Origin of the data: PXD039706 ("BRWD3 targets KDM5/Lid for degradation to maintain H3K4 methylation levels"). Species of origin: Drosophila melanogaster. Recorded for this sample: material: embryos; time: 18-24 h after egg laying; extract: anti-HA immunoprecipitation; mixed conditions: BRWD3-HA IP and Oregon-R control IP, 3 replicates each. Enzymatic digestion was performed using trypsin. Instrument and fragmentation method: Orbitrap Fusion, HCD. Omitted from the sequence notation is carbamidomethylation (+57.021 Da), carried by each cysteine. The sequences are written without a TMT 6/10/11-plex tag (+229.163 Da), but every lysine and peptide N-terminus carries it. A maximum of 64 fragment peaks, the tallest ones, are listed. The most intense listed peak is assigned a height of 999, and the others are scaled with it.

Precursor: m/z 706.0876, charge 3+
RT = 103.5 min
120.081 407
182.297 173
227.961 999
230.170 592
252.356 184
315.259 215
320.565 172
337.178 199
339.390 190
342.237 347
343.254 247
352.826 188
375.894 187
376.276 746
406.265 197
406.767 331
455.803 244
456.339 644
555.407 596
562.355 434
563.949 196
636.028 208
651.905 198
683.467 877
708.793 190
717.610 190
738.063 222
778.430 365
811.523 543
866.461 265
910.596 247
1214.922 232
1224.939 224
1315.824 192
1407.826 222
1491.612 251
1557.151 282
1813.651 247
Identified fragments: 376.276 is y1 | 562.355 is y2 | 778.430 is y4 | 343.254 is b1 | 456.339 is b2 | 555.407 is b3 | 683.467 is b4 | 811.523 is b5 | 910.596 is b6 | 315.259 is a1 | 230.170 is intact tag
Likeliest peptide: LLVQQVLEVSSEWK, probability 0.99
Calculated mass: 2115.2345 Da
Precursor error: +3.0 ppm
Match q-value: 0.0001
Precursor neutral mass: 2115.241 Da
Residues whose order the peaks leave open: L7-S10, S11-E12